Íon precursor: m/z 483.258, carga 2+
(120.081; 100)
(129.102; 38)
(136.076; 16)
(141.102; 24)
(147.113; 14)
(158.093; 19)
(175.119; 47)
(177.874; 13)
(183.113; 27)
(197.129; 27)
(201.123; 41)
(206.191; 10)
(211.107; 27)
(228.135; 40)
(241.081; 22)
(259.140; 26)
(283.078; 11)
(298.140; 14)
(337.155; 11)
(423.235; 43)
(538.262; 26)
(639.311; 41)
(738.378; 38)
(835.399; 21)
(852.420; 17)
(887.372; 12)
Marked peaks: 120.081 Imm-F | 158.093 y1-NH3 | 175.119 y1 | 183.113 int VT-H2O | 201.123 int VT | 211.107 b2-NH3 | 228.135 b2 | 259.140 y2-NH3 | 423.235 y3 | 538.262 y4 | 639.311 y5 | 738.378 y6 | 835.399 y7-NH3 | 852.420 y7
Sequence: INVTDFTR (confidence 99%)
Modifications: none | Elemental formula: C42H68N12O14 | Monoisotopic mass: 964.4978 Da | Matched intensity: 71% | Residues whose order the peaks leave open: F6-T7

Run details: The sample material stems from Homo sapiens. Experimental condition: strain: MDA-MB-468; material: cell lysate; extract: anti-Flag immunopurification, on-bead digest. Enzymatic digestion was performed using trypsin. Instrument = Q Exactive Plus; fragmentation = HCD.